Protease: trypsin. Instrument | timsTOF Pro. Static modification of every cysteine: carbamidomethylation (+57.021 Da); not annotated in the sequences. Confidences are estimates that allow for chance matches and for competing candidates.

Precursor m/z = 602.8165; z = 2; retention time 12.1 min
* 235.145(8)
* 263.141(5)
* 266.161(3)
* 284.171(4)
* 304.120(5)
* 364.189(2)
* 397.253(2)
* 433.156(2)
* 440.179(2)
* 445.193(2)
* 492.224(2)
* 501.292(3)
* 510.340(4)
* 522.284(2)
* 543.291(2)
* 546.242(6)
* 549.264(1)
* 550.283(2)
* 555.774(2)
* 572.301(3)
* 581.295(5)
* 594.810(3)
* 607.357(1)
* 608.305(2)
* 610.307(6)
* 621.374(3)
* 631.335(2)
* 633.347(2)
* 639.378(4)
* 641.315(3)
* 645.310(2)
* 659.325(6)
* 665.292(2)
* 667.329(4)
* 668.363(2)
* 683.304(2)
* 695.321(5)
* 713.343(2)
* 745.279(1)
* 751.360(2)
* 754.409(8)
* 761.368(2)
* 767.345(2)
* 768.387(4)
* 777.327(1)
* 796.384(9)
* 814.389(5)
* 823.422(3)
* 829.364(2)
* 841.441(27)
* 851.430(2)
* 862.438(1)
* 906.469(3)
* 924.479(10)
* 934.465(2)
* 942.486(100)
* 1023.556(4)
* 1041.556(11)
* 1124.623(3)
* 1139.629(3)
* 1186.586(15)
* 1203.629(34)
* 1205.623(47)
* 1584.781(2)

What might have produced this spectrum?
YVTSDELLHK (prob. 0.99)

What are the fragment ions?
- 235.15: a2
- 263.14: b2
- 266.16: y2-H2O
- 284.17: y2
- 364.19: b3
- 397.25: y3
- 433.16: internal TSDE
- 445.19: internal SDEL
- 510.34: y4
- 621.37: y5-H2O
- 639.38: y5
- 754.41: y6
- 823.42: y7-H2O
- 841.44: y7
- 924.48: y8-H2O
- 942.49: y8
- 1023.56: y9-H2O
- 1041.56: y9

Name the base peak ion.
m/z 942.486, ion y8, the last 8 residues (TSDELLHK), charge 1+.

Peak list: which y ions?
y2, y3, y4, y5, y6, y7, y8 and y9.

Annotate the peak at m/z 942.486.
The ion at m/z 942.486 is y8, corresponding to the last 8 residues (TSDELLHK), charge 1+.